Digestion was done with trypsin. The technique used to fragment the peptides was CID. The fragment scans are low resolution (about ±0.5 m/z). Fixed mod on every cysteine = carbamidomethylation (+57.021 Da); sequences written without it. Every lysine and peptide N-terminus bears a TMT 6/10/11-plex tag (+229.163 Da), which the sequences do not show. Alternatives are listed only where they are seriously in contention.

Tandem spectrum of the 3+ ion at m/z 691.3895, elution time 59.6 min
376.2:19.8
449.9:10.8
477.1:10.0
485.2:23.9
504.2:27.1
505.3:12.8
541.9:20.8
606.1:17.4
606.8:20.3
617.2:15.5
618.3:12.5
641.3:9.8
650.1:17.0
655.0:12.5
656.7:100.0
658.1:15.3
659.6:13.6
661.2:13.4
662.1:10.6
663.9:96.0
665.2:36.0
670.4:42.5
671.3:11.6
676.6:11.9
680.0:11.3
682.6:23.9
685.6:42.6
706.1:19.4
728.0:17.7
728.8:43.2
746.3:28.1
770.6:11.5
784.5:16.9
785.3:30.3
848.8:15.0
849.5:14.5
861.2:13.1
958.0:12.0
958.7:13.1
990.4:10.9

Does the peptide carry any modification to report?
No.

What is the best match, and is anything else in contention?
* REVFHALEDELQK (confidence 0.99)

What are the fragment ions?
[(376.2, "y1"), (504.2, "y2"), (617.2, "y3"), (746.3, "y4"), (861.2, "y5"), (990.4, "y6"), (656.7, "y9 2+"), (449.9, "b5 2+"), (485.2, "b6 2+"), (541.9, "b7 2+"), (606.8, "b8 2+"), (663.9, "b9 2+"), (728.8, "b10 2+"), (785.3, "b11 2+"), (848.8, "b12 2+"), (685.6, "precursor-H2O 3+")]

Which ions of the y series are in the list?
y1, y2, y3, y4, y5, y6 and y9.

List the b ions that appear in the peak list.
b5, b6, b7, b8, b9, b10, b11 and b12.

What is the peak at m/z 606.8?
The peak at m/z 606.8 belongs to b8 2+, i.e. the first 8 residues (REVFHALE), charge 2+.